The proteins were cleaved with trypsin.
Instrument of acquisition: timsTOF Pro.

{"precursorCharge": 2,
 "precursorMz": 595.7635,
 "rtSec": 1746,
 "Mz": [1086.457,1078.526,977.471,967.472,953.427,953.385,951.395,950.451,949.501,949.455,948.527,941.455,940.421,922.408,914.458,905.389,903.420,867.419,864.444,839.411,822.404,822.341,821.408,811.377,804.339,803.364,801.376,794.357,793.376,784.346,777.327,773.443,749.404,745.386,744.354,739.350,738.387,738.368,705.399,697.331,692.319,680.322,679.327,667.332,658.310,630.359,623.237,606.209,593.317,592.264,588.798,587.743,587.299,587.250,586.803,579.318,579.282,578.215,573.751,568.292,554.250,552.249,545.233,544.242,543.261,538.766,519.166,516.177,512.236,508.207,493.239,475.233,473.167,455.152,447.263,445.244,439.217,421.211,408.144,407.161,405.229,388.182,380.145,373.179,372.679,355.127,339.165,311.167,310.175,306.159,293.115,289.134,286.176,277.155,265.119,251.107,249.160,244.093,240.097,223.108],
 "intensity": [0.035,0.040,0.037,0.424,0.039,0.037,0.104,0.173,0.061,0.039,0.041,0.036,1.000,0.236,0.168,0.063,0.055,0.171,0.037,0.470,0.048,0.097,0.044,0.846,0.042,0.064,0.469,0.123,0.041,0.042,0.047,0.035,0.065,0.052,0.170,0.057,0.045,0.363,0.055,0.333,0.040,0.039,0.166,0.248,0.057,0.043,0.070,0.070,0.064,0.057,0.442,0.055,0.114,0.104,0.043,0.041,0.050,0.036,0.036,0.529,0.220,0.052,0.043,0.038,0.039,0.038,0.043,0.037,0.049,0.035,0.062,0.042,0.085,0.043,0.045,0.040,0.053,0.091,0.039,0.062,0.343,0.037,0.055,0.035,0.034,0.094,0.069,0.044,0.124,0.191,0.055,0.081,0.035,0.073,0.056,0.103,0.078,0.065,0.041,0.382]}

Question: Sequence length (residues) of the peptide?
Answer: Peptide length = 9 residues.

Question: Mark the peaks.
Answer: 306.159 y2 +MR, 405.229 y3 +V, 568.292 y4 +Y, 697.331 y5 +E, 811.377 y6 +N, 940.421 y7 +E, 552.249 y8++ +Y, 251.107 b2 +SY, 380.145 b3 +E, 623.237 b5 +NE, 289.134 y2-NH3, 679.327 y5-H2O, 793.376 y6-H2O, 794.357 y6-NH3, 922.408 y7-H2O, 1086.457 y8-NH3, 606.209 b5-NH3, 223.108 a2, 587.250 precursor-NH3++, 244.093 int(EN), 265.119 int(YE-CO), 293.115 int(YE)

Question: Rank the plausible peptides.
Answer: SYENEYVMR
Assignment confidence: confident, 99%
Not ruled out: none close

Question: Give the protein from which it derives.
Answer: Exportin-2 (XAT740_LOCUS30081, A0A815FEX5, Adineta ricciae), residues 575 to 583 (shared; other genes: 19).

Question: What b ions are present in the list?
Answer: b2, b3 and b5.

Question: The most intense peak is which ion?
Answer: At m/z 940.421 the ion is y7, which denotes the last 7 residues (ENEYVMR), charge 1+.